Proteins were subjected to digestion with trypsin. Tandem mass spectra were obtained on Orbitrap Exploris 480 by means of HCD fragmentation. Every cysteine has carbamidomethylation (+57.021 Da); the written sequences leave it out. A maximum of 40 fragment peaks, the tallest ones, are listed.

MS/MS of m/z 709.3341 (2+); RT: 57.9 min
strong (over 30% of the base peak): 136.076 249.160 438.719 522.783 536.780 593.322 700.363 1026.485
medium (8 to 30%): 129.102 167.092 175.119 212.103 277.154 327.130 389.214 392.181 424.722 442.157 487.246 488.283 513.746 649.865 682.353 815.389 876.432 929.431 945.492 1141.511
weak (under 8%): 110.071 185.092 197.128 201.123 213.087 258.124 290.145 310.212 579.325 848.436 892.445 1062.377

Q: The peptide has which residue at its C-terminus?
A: Arginine (R).

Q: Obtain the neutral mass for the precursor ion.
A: 1416.654 Da, which is the difference m/z − 1.00728 multiplied by 2.

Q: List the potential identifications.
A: YLDPNDPDVVDR
Confidence: 0.99

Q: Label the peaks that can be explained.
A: 700.363 is y6, 136.076 is Y immonium, 1026.485 is y9, 249.160 is a2, 513.746 is y9^2, 682.353 is y6-H2O, 1141.511 is y10, 175.119 is y1, 815.389 is y7, 929.431 is y8, 327.130 is internal DPN, 277.154 is b2, 488.283 is y4, 392.181 is b3, 212.103 is internal PN, 442.157 is internal DPND, 389.214 is y3, 185.092 is internal DP-CO, 290.145 is y2, 213.087 is internal DP

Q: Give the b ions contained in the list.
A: b2 and b3.

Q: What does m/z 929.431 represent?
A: m/z 929.431 is y8: the last 8 residues (NDPDVVDR), charge 1+.

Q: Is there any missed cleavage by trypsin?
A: No missed sites.